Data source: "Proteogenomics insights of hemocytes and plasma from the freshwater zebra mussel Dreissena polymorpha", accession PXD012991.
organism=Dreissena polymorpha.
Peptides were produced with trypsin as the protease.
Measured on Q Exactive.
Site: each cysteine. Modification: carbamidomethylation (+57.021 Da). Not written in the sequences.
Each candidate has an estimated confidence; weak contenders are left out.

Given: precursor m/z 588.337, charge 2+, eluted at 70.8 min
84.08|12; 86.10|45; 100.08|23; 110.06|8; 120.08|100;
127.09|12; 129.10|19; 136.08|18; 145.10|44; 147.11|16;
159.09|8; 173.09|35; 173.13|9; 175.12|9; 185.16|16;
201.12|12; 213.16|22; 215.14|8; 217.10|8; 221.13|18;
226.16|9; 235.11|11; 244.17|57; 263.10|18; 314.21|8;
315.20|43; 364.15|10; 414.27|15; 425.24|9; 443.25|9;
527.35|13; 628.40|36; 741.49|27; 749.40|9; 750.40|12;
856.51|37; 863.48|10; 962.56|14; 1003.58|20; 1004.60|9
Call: ATFDITLVAPK
Estimated confidence: 99%
Modified residues: none; Calculated mass: 1174.6598 Da; Share of listed intensity explained: 77%; From protein: Aminopeptidase (DPMN_188354, A0A9D4DQQ9); Residues: 237-247; Residues the ladder does not order: A1-T2
Fragment matches: immonium F 120.08; y2 244.17; immonium L/I 86.10; a2 145.10; y3 315.20; y8 856.51; y6 628.40; b2 173.09; y7 741.49; internal LV 213.16; y9 1003.58; y1-18 129.10; internal FD 263.10; y1 147.11; internal LV-28 185.16; y4 414.27; y5 527.35; immonium K-17 84.08; internal FD-28 235.11; internal TFD 364.15; y2-18 226.16; internal DITL 443.25; internal IT 215.14; internal TLV 314.21